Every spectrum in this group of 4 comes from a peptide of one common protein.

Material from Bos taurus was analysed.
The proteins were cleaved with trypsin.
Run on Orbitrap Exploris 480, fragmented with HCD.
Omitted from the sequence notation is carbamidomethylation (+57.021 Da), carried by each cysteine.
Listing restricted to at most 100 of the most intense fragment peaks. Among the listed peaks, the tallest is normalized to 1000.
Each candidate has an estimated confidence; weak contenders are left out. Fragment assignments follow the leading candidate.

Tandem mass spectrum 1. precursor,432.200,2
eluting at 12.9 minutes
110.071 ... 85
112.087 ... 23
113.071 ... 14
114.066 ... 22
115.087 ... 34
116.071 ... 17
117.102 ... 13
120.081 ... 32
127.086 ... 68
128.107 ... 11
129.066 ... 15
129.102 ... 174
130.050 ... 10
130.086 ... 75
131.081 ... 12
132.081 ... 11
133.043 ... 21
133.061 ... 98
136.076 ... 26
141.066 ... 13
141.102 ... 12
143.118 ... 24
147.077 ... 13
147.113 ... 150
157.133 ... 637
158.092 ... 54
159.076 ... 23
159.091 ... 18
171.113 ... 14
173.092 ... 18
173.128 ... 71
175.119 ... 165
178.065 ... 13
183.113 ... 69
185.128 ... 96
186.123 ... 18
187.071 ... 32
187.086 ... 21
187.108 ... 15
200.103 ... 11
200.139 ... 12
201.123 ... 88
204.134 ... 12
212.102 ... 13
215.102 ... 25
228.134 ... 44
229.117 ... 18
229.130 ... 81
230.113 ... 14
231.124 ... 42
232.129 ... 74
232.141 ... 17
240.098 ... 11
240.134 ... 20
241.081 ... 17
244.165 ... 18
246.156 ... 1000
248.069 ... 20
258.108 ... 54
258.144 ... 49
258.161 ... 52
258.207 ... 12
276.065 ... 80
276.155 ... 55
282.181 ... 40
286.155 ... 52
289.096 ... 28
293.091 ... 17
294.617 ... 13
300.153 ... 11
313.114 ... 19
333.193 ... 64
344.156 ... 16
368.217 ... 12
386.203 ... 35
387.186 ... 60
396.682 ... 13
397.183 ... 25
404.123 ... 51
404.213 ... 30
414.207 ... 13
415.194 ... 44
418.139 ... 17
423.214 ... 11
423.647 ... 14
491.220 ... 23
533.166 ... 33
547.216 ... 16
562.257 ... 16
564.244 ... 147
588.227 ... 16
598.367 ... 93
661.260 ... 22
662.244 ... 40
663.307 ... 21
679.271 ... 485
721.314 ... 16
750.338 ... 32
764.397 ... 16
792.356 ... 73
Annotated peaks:
  147.113 y(1)+ +K
  276.155 y(2)+ +E
  404.213 y(3)+ +Q
  564.244 y(4)+ +C
  679.271 y(5)+ +D
  792.356 y(6)+ +L
  396.682 y(6)++
  185.128 b(2)+ +AL
  300.153 b(3)+ +D
  129.102 y(1)-H2O+
  130.086 y(1)-NH3+
  258.144 y(2)-H2O+
  386.203 y(3)-H2O+
  387.186 y(3)-NH3+
  547.216 y(4)-NH3+
  661.260 y(5)-H2O+
  662.244 y(5)-NH3+
  157.133 a(2)+
  404.123 int(DCQ)
  418.139 int(CQE)
  533.166 int(DCQE)
  133.043 imm(C(cam))
Suggested sequence: ALDCQEK [firm, 99%]

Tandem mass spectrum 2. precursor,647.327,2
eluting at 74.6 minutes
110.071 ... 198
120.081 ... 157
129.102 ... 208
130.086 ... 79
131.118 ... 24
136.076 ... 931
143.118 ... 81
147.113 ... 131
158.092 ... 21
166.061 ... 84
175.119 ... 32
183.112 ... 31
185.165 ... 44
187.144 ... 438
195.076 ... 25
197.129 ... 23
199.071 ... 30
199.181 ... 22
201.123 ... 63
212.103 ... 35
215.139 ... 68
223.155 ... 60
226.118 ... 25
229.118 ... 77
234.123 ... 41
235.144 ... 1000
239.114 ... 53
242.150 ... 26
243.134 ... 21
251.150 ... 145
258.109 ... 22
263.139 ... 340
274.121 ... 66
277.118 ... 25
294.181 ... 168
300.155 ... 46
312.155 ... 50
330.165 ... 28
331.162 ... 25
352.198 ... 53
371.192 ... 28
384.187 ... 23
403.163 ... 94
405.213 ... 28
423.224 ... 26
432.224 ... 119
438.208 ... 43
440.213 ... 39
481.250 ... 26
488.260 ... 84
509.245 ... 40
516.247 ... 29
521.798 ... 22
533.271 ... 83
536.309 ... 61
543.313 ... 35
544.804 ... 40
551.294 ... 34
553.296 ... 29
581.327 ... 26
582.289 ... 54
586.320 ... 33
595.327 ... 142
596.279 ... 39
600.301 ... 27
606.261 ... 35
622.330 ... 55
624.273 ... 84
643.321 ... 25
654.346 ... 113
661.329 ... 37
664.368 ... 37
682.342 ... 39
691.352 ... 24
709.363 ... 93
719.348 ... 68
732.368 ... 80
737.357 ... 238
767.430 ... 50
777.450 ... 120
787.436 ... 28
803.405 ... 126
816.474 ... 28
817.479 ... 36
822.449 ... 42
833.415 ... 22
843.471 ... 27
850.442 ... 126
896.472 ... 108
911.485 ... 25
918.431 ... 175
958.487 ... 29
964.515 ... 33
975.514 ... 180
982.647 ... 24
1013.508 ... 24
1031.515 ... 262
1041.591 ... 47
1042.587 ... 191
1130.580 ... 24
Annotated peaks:
  432.224 y(3)+ +HIY
  533.271 y(4)+ +T
  661.329 y(5)+ +Q
  732.368 y(6)+ +A
  803.405 y(7)+ +A
  918.431 y(8)+ +D
  1031.515 y(9)+ +L
  1130.580 y(10)+ +V
  263.139 b(2)+ +YV
  643.321 y(5)-H2O+
  1013.508 y(9)-H2O+
  235.144 a(2)+
  258.109 int(DAA)
  300.155 int(LDA)
  352.198 int(THI)
  371.192 int(LDAA)
  438.208 int(AQTH)
  110.071 imm(H)
  136.076 imm(Y)
Suggested sequence: YVLDAAQTHIY [firm, 99%]

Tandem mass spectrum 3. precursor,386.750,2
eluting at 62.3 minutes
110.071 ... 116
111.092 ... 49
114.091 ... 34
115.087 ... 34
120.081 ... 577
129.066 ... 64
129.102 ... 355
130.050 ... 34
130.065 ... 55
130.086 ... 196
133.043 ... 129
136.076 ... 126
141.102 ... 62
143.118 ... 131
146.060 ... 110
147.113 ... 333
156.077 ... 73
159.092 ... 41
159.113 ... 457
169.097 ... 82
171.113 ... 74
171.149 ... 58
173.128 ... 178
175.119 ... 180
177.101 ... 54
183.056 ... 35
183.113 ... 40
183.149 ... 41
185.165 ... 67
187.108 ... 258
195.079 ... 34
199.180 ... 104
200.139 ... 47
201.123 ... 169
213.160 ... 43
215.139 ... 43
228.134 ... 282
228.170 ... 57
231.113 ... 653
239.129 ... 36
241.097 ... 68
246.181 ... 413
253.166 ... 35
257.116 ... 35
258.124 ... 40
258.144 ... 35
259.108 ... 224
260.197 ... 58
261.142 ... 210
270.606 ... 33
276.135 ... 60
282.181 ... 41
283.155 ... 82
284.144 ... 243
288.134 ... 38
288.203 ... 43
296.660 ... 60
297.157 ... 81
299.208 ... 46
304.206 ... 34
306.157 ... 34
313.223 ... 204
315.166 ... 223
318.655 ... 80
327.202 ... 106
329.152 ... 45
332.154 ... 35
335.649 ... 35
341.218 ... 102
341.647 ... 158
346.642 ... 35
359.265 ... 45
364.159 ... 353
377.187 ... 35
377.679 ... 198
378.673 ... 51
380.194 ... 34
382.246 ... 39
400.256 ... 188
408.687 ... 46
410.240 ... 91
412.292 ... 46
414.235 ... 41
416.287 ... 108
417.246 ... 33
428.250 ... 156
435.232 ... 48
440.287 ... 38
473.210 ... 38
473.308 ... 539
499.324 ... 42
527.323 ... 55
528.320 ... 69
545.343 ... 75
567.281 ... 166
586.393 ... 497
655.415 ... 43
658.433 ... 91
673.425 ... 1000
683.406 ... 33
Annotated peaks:
  147.113 y(1)+ +K
  246.181 y(2)+ +V
  359.265 y(3)+ +I
  416.287 y(4)+ +G
  473.308 y(5)+ +G
  586.393 y(6)+ +L
  673.425 y(7)+ +S
  187.108 b(2)+ +VS
  414.235 b(5)+ +LGG
  527.323 b(6)+ +I
  129.102 y(1)-H2O+
  130.086 y(1)-NH3+
  228.170 y(2)-H2O+
  655.415 y(7)-H2O+
  169.097 b(2)-H2O+
  282.181 b(3)-H2O+
  159.113 a(2)+
  499.324 a(6)+
  228.134 int(LGG)
  258.144 int(SLG)
  315.166 int(SLGG)
  327.202 int(GGIV)
  341.218 int(LGGI)
Suggested sequence: VSLGGIVK [firm, 99%]

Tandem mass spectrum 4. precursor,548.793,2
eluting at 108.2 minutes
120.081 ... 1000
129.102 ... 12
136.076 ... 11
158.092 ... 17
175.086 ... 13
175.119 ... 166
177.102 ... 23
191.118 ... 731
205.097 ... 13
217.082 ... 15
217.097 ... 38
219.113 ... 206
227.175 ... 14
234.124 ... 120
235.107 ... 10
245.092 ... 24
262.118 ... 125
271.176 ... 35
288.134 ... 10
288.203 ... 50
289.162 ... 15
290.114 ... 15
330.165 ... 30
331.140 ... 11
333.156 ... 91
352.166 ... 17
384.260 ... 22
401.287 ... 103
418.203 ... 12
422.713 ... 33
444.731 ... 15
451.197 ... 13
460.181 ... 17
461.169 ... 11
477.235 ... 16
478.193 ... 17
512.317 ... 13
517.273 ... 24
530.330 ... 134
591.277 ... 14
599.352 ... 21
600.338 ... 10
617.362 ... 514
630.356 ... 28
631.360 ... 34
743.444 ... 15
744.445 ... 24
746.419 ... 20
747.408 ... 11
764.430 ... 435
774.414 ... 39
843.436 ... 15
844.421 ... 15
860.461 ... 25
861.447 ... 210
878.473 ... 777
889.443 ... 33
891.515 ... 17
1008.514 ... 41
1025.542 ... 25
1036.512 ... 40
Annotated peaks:
  175.119 y(1)+ +R
  288.203 y(2)+ +I
  401.287 y(3)+ +L
  530.330 y(4)+ +E
  617.362 y(5)+ +S
  764.430 y(6)+ +F
  878.473 y(7)+ +N
  1025.542 y(8)+ +F
  219.113 b(2)+ +AF
  333.156 b(3)+ +N
  158.092 y(1)-NH3+
  271.176 y(2)-NH3+
  384.260 y(3)-NH3+
  512.317 y(4)-H2O+
  599.352 y(5)-H2O+
  600.338 y(5)-NH3+
  746.419 y(6)-H2O+
  747.408 y(6)-NH3+
  860.461 y(7)-H2O+
  861.447 y(7)-NH3+
  1008.514 y(8)-NH3+
  191.118 a(2)+
  217.082 int(SE)
  217.097 int(FS-H2O)
  227.175 int(LI)
  234.124 int(FN-CO)
  235.107 int(FS)
  262.118 int(FN)
  330.165 int(SEL)
  477.235 int(FSEL)
  478.193 int(NFSE)
  120.081 imm(F)
Suggested sequence: AFNFSELIR [firm, 99%]

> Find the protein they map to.
Regulator of G-protein signaling 9 (RGS9, O46469).

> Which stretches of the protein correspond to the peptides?
ALDCQEK (179-185), VSLGGIVK (242-249), AFNFSELIR (297-305), YVLDAAQTHIY (383-393).

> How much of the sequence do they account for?
The peptides cover 35 of the 484 residues, i.e. 7%.